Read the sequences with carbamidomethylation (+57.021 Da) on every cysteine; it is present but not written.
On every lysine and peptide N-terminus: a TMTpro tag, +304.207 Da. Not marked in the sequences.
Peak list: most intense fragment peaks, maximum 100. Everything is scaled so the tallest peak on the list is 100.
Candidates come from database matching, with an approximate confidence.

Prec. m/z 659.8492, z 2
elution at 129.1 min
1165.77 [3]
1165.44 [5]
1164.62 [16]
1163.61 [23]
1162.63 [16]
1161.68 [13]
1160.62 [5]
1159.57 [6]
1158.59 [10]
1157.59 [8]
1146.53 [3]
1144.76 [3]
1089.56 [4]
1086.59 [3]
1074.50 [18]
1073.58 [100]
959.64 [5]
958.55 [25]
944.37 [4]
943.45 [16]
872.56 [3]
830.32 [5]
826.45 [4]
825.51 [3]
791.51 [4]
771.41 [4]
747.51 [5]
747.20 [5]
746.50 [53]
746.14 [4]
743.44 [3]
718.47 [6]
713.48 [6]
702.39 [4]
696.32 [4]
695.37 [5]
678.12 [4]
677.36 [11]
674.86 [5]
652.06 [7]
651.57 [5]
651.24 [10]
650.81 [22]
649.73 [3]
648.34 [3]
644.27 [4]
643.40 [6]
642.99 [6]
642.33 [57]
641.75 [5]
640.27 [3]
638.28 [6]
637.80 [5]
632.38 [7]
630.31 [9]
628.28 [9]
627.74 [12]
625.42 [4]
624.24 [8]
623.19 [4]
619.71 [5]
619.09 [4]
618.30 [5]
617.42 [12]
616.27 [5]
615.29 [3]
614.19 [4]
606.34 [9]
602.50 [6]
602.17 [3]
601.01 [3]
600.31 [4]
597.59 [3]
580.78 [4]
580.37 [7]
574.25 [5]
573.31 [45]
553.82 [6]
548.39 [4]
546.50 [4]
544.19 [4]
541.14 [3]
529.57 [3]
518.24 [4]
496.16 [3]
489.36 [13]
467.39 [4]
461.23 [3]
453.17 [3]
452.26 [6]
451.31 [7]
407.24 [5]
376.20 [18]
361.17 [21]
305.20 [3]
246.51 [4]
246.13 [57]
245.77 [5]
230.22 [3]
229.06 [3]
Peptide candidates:
* AIQEPDDAR (high, 99%)
Modifications: only the fixed ones; Calculated monoisotopic mass: 1317.6849 Da; Precursor error: -0.8 ppm; Share of listed intensity explained: 48%; Bonds covered: 6 of 8; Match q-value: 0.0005; Protein match: Dual specificity protein kinase TTK (TTK, P33981); Observed mass: 1317.684 Da; Order not fixed by the main ion series: P5-D6, A8-R9
Peak assignments:
246.13: y2
361.17: y3
573.31: y5
702.39: y6
830.32: y7
943.45: y8
376.20: b1
489.36: b2
617.42: b3
746.50: b4
958.55: b6
1073.58: b7
600.31: b3-NH3
825.51: b5-H2O
826.45: b5-NH3
718.47: a4
650.81: prec-H2O^2+
574.25: y5 13C
618.30: b3 13C
944.37: y8 13C
959.64: b6 13C
1074.50: b7 13C

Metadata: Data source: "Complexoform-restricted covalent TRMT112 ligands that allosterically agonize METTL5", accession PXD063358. Sample organism: Homo sapiens. The sample: strain: Ramos; material: cells; extract: streptavidin enrichment of probe-labelled proteins (protein-directed ABPP); method: TMT multiplex, MS3, Orbitrap; multiplexed conditions: DMSO or competitors FWG-1A, FWG-1B, FWG-2A, FWG-2B (50 µM, 3 h) followed by alkyne probes FWG-3A, FWG-3B, FWG-4A, FWG-4B (10 µM, 1 h); fraction: 02. Protease used: trypsin. The fragments were produced by CID. Fragment masses are of low resolution, good to about 0.5 m/z.